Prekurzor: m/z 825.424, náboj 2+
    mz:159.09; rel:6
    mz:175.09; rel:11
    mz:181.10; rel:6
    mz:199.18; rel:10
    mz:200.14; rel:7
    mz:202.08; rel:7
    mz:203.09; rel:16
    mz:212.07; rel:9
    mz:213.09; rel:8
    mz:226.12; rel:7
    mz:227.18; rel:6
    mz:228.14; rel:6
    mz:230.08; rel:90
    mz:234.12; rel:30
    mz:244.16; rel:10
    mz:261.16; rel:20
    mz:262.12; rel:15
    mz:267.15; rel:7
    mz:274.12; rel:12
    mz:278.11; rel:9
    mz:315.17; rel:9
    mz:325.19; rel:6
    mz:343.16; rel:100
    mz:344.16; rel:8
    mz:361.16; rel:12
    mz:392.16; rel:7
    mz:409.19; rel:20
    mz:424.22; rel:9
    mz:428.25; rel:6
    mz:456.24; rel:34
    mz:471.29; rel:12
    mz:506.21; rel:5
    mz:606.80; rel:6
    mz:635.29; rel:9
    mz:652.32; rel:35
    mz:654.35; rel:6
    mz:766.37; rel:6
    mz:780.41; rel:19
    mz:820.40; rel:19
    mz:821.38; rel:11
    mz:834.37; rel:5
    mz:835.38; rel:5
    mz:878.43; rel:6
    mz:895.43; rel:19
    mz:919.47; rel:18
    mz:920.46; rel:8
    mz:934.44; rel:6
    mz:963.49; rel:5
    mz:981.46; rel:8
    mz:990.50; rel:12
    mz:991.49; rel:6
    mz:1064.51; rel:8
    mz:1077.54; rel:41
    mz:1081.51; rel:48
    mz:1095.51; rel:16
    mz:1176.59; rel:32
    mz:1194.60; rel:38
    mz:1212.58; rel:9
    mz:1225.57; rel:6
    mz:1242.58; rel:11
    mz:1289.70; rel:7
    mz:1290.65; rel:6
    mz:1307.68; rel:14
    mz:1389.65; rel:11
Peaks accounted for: y_2 +NK = 261.16, y_3 +Y = 424.22, y_5 +PM = 652.32, y_6 +K = 780.41, y_7 +D = 895.43, y_8 +W = 1081.51, y_9 +I = 1194.60, y_10 +L = 1307.68, y_10^2+ = 654.35, b_2 +DN = 230.08, b_3 +L = 343.16, b_4 +L = 456.24, y_5-NH3 = 635.29, y_9-H2O = 1176.59, y_10-NH3 = 1290.65, b_2-H2O = 212.07, a_2 = 202.08, a_3 = 315.17, a_4 = 428.25, int LL-CO = 199.18, int NL-CO = 200.14, int LL = 227.18, int NL = 228.14, int YN = 278.11, int PMYN = 506.21, imm. W = 159.09
Top hit: DNLLIWDKPMYNK
Chance of being right: 99%
Mods: none; Share of listed intensity explained: 57%; Cleavages seen: 9 of 12; Neutral mass: 1648.833 Da; Stretches of unproven order: D1-N2, P9-M10, N12-K13
Probably mixed in: NFFFNNTYDNINK (2+), giving b_2 = 262.12, b_3 = 409.19, y_6 = 766.37, y_8 = 981.46, y_9 = 1095.51, y_10 = 1242.58, y_11 = 1389.65

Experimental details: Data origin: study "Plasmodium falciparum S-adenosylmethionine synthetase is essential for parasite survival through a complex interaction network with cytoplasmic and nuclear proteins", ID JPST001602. Digestion: trypsin. Fragmentation was carried out by HCD.